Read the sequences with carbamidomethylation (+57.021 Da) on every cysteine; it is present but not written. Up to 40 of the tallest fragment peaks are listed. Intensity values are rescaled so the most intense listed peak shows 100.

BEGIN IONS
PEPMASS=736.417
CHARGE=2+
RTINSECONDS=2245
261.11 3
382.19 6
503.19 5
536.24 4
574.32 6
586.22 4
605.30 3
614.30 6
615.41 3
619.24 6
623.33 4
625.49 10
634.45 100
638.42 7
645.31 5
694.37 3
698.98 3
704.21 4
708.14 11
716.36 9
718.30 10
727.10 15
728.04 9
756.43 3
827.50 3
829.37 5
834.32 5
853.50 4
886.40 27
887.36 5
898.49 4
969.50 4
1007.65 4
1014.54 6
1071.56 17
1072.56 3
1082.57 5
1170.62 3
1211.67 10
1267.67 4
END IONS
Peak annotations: 261.11: y2; 503.19: y4; 574.32: y5; 645.31: y6; 716.36: y7; 829.37: y8; 886.40: y9; 1014.54: y10; 1071.56: y11; 536.24: y11++; 1170.62: y12; 1267.67: y13; 634.45: y13++; 708.14: y14++; 586.22: b6; 756.43: b8; 827.50: b9; 898.49: b10; 969.50: b11; 1082.57: b12; 1211.67: b13; 625.49: y13-H2O++; 727.10: prec-H2O++; 887.36: y9 isotope; 1072.56: y11 isotope
First choice: GFPVGKGLAAALENK
Estimated probability: 99%
Modifications: none; Calculated monoisotopic mass: 1470.8195 Da; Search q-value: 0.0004; Observed mass: 1470.819 Da; Cleavage: one end was not made by the enzyme

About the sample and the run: How were the spectra acquired? On Orbitrap Fusion ETD, using CID. The fragment scans are low resolution (about ±0.5 m/z). Origin: chemical peptide synthesis.